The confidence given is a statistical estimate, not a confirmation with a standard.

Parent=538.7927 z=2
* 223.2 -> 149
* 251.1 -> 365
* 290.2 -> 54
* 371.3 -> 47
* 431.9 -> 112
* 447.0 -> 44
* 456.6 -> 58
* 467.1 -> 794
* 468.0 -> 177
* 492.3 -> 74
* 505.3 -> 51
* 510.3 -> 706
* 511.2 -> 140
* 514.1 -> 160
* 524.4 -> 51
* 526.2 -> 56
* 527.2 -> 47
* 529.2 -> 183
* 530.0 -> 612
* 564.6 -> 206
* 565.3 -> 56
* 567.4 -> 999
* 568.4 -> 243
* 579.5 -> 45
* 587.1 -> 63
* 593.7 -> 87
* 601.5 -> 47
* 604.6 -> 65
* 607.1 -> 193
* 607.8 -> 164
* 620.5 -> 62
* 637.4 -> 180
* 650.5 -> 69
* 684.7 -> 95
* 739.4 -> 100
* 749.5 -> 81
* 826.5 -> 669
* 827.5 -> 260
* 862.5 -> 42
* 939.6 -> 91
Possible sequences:
1. HLSGDPVPVR [almost certain, 99%]
PTMs: none
Molecular formula: C47H77N15O14
Mass error: -6.1 ppm
Matched intensity: 58%
Backbone bonds with an ion: 5 of 9
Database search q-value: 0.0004
Protein: O-fucosyltransferase family protein (CHLRE_18g749047v5, A0A2K3CNJ2)
Labelled peaks: 371.3 [y3]; 567.4 [y5]; 739.4 [y7]; 826.5 [y8]; 939.6 [y9]; 251.1 [b2]; 510.3 [b5]; 492.3 [b5-H2O]; 223.2 [a2]; 530.0 [parent-H2O^2]; 511.2 [b5 isotope]; 568.4 [y5 isotope]; 827.5 [y8 isotope]

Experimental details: The biological material was derived from Chlamydomonas reinhardtii. Experimental condition: run type: fraction series; strain: UTEX 2337 (cell wall-less); material: whole cells; extract: nuclear extract (CelLytic PN kit); method: size exclusion fractionation (BioSep-SEC-s4000), Orbitrap Fusion; fraction: 34. Digestion: trypsin. MS2 resolution: low (0.5 m/z tolerance).